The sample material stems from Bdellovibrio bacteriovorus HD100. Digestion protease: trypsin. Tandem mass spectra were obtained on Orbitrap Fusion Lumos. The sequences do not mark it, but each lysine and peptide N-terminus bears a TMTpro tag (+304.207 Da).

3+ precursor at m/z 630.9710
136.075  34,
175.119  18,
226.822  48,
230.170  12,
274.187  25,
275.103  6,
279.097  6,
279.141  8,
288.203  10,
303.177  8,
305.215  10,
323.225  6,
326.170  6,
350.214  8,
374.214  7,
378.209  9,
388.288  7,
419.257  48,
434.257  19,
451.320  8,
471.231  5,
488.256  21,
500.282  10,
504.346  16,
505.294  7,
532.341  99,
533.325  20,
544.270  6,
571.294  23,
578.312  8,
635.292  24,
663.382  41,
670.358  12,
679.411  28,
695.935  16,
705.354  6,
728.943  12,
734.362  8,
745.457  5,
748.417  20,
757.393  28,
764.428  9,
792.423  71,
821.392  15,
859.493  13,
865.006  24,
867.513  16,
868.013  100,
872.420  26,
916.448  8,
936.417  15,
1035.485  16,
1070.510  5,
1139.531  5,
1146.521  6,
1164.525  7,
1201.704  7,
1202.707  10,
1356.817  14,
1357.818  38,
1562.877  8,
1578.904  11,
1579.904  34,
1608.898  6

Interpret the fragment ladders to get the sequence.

The neutral mass is 1889.891 Da for the 3+ precursor at m/z 630.9710.

Starting from water plus a proton (19.018), the y series reads from the C-terminus:
y1 175.119: +156.101 = R
y2 303.177: +128.058 = Q
y3 374.214: +71.037 = A
y4 488.256: +114.042 = N
y5 635.292: +147.036 = M(+15.99)
y6 734.362: +99.070 = V
y7 821.392: +87.030 = S
y8 936.417: +115.025 = D
Delta mass, final y ion to intact peptide (MH+): 954.48 = a stretch of undetermined residues

b ladder from the N-terminus, baseline proton = 1.007:
b1 419.257: +418.250 = N with the terminal +304.21
b2 532.341: +113.084 = L/I
b3 663.382: +131.041 = M
b4 792.423: +129.041 = E
b6 1070.510: +278.087 = possibly D + Y, or M + M(+15.99) (order not shown)

The complement of y 936.417 lies 163.07 from b 792.423: Y

Answer: the peptide is NLMEYDSVM[Oxidation]NAQR, with calculated mass 1889.894 Da. Note that the steps do not separate L from I.

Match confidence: 99%
Marked peaks:
ion	m/z
Y immonium	136.08
y1	175.12
y2	303.18
cleaved tag	305.22
y3	374.21
b1	419.26
y4-NH3	471.23
y4	488.26
a2	504.35
b2	532.34
y5-CH4SO	571.29
y5	635.29
b3	663.38
y6-CH4SO	670.36
y6	734.36
y7-CH4SO	757.39
a4	764.43
b4	792.42
y7	821.39
y8-CH4SO	872.42
y8	936.42
y9-CH4SO	1035.49
b6	1070.51
b7-H2O	1139.53
y10-CH4SO	1164.53